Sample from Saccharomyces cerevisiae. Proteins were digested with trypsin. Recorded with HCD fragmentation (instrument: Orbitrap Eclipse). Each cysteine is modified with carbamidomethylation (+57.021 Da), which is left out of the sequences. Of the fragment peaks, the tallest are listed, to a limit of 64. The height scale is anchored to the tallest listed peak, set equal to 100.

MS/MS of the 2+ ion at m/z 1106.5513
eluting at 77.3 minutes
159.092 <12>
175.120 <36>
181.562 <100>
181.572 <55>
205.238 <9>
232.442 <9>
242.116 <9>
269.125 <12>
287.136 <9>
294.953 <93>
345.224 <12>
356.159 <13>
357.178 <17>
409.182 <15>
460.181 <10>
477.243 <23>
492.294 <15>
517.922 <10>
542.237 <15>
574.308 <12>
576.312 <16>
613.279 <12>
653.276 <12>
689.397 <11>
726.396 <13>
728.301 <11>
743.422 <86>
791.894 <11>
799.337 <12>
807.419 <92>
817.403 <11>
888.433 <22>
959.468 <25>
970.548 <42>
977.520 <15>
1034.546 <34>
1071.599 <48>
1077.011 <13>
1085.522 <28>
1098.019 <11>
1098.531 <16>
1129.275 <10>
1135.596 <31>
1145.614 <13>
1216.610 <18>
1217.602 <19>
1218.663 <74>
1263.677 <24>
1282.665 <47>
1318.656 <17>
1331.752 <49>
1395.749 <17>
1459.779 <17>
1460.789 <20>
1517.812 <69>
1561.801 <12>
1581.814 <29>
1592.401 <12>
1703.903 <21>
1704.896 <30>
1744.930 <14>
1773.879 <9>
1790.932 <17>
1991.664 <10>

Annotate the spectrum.
- 159.092: immonium W
- 175.120: y1
- 269.125: b4-18
- 287.136: b4
- 345.224: y2
- 460.181: internal SWGE
- 492.294: y3
- 613.279: b7-18
- 743.422: y6-64
- 799.337: b9-18
- 807.419: y6
- 970.548: y8-64
- 977.520: y7
- 1034.546: y8
- 1071.599: y9-64
- 1135.596: y9
- 1218.663: y10-64
- 1282.665: y10
- 1331.752: y11-64
- 1395.749: y11
- 1460.789: y12-64
- 1517.812: y13-64
- 1581.814: y13
- 1703.903: y14-64
- 1704.896: y14-64 iso1
- 1790.932: y15-64

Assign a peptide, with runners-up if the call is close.
AAGSASWGELFTGK[Acetyl]PAM[Oxidation]FK[Acetyl]R
Confidence: 90%

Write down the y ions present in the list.
y1, y2, y3, y6, y7, y8, y9, y10, y11 and y13.

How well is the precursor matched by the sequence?
With a calculated m/z of 1106.5464, the error comes to +4.4 ppm.

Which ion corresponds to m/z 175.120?
m/z 175.120 is labelled y1, which refers to the last residue (R), charge 1+.